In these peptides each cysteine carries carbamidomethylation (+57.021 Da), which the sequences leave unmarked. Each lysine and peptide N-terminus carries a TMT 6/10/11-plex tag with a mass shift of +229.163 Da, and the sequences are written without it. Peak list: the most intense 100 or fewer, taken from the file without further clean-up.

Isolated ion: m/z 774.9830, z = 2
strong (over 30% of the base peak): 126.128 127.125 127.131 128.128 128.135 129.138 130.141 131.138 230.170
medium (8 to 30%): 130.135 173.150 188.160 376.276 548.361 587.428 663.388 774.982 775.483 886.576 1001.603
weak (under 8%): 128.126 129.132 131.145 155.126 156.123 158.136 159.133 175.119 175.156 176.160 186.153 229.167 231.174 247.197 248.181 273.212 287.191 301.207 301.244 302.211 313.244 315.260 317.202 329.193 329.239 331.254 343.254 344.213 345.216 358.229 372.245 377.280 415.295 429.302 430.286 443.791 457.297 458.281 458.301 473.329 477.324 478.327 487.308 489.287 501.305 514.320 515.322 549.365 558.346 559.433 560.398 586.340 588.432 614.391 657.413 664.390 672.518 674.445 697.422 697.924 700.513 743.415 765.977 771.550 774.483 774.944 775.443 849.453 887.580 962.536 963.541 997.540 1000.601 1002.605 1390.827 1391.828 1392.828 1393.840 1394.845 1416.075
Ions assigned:
ion	m/z
y1 +K	376.28
y2 +T	477.32
y3 +A	548.36
y4 +D	663.39
y6 +AD	849.45
y7 +L	962.54
b1 +K	587.43
b2 +L	700.51
b3 +A	771.55
b4 +D	886.58
b4(2+)	443.79
b5 +D	1001.60
b5(2+)	501.31
a1	559.43
a2	672.52
prec-18(2+)	765.98
prec(2+)	774.98
intact tag	230.17
reporter ion	126.13
reporter ion	127.13
reporter ion	127.13
reporter ion	128.13
reporter ion	128.13
reporter ion	128.14
reporter ion	129.13
reporter ion	129.14
reporter ion	130.14
reporter ion	130.14
reporter ion	131.14
reporter ion	131.15
intact tag M+1	231.17
y1 M+1	377.28
y2 M+1	478.33
y3 M+1	549.37
b1 M+1	588.43
y4 M+1	664.39
prec(2+) M+1	775.48
b4 M+1	887.58
y7 M+1	963.54
b5 M+1	1002.61
Top candidate: KLADDATK (confidence 99%)
PTMs: only the fixed ones | Elemental formula: C60[13C]12H124N13[15N]3O20 | Theoretical neutral mass: 1547.9491 Da | Precursor error: +1.5 ppm | Protein's organism: Emiliania huxleyi | Neutral mass: 1547.951 Da

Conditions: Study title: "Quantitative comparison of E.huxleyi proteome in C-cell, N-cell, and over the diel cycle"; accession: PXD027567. The sample derives from Emiliania huxleyi. For digestion, trypsin was used. Recorded with HCD fragmentation (instrument: Q Exactive HF).